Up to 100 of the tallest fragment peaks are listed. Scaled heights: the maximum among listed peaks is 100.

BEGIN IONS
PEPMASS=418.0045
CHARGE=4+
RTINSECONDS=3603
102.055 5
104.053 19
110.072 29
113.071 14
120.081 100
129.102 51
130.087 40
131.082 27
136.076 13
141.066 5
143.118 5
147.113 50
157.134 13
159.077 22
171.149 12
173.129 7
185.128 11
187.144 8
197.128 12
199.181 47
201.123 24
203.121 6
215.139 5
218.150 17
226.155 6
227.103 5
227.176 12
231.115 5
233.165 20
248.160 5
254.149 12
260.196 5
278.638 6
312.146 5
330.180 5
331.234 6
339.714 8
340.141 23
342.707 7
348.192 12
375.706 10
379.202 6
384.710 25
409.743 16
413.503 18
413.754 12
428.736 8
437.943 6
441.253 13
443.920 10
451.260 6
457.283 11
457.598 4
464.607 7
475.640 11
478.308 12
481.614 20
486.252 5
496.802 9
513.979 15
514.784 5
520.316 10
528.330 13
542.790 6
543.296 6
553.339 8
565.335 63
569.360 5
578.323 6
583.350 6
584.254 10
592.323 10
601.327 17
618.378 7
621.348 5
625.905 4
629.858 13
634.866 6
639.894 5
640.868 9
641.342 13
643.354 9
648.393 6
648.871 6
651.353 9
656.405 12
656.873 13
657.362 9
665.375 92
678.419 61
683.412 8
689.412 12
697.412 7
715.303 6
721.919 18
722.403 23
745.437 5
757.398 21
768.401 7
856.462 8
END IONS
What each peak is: 665.38 y12²⁺, 129.10 y1-H2O, 147.11 y1, 199.18 a2, 130.09 y1-NH3, 481.61 y13³⁺, 721.92 y13²⁺, 413.50 precursor-H2O⁴⁺, 629.86 y11²⁺, 413.75 precursor-H2O⁴⁺+i, 227.18 b2, 689.41 y6, 443.92 y12³⁺, 618.38 y5, 260.20 y2, 102.06 imm E, 621.35 y11-NH3²⁺
Putative peptide: ILIANRGEIACRVIK 99%
Modifications: none; Precursor mass error: +1.2 ppm; Intensity explained: 28%; Backbone bonds with an ion: 7 of 14; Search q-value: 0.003; Protein: Propionyl-CoA carboxylase alpha chain, mitochondrial (Pcca, Q91ZA3); Stretches of unproven order: N5-I9, C11-V13
Likely co-fragmented peptide: HWPFM(+15.99)VVNDAGRPK (4+, m/z 418.21): 528.33 y5, 643.35 y6, 715.30 b5, 757.40 y7, 856.46 y8

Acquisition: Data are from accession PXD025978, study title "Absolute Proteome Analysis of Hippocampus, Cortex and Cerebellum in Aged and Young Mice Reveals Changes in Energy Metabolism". The biological source of the sample is Mus musculus. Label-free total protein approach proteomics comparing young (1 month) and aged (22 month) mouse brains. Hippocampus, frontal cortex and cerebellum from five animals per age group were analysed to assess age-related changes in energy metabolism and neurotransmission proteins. Sample conditions: strain: C57BL/10J; extract: SDS lysate, MED FASP LysC and trypsin digest. The digestion used trypsin. Which instrument and fragmentation? Q Exactive HF and HCD.